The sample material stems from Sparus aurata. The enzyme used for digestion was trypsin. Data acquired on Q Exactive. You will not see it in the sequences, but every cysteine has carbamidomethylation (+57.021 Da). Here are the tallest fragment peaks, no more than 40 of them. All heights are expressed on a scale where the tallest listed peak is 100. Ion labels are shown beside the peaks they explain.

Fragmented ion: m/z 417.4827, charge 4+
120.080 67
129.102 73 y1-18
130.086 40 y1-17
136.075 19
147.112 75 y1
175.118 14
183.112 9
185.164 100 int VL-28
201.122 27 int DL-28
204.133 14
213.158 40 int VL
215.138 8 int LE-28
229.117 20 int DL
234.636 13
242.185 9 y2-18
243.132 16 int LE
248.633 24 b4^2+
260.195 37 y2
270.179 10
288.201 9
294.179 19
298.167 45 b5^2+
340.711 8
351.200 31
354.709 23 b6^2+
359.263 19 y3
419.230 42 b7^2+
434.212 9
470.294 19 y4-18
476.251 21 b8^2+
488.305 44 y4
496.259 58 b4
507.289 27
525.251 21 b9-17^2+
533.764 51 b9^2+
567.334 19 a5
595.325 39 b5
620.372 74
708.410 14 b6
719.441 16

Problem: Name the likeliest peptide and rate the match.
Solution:
- RTTHVLENDLEVLK (firm)

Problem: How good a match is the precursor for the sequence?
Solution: Expected m/z 417.4835; deviation -2.0 ppm.